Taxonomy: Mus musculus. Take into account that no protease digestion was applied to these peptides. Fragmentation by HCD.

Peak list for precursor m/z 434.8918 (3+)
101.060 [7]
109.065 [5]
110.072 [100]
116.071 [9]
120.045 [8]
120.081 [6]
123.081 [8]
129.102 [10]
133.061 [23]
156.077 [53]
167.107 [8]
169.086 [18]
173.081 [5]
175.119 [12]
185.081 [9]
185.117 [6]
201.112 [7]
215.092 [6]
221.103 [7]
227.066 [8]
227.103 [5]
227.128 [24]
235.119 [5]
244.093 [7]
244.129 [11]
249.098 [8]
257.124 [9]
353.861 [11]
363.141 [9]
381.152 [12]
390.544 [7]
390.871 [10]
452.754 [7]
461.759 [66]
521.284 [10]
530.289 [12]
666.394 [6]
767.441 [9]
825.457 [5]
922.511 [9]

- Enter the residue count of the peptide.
  Its length is 11 residues.

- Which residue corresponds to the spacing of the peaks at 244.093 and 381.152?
  gap=137.059; residue=histidine (H); residue mass=137.059

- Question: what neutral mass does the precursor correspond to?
  Using (m/z − 1.00728) × 3, the mass is 1301.654 Da.

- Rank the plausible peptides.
  DQHPADRILTH 99%

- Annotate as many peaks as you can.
  110.072 is imm(H) | 156.077 is y1 | 227.066 is b2-NH3 | 235.119 is int. HP | 244.093 is b2 | 257.124 is y2 | 353.861 is y9 3+ | 363.141 is b3-H2O | 381.152 is b3 | 452.754 is y8-H2O 2+ | 461.759 is y8 2+ | 521.284 is y9-H2O 2+ | 530.289 is y9 2+ | 666.394 is int. PADRIL | 825.457 is y7 | 922.511 is y8